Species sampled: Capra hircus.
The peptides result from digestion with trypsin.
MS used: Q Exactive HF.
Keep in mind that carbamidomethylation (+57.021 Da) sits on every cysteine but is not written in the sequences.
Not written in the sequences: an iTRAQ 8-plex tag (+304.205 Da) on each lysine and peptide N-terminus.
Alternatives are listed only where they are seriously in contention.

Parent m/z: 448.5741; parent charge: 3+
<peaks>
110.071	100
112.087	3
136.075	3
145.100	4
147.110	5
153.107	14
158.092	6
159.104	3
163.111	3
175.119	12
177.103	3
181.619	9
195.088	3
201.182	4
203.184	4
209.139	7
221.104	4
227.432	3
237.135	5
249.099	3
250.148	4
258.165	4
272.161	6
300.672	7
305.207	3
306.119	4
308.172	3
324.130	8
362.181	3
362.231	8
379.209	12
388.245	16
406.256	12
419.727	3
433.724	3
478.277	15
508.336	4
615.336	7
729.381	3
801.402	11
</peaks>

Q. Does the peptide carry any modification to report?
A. None.

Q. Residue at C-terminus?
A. It is arginine (R).

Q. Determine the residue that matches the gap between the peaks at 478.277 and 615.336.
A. They sit 137.059 apart, and that matches histidine (H) (residue mass 137.059).

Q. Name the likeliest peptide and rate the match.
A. THGEHVGFR
ID confidence: 99%

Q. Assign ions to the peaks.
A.
175.12  y1 +R
379.21  y3 +GF
478.28  y4 +V
615.34  y5 +H
308.17  y5 2+
801.40  y7 +GE
406.26  b1 +T
272.16  b2 2+ +H
300.67  b3 2+ +G
729.38  b4 +E
433.72  b5 2+ +H
158.09  y1-NH3
362.18  y3-NH3
195.09  internal HG
209.14  internal HV-CO
237.14  internal HV
306.12  internal HGE-H2O
324.13  internal HGE
110.07  imm(H)
112.09  imm(R-NH3)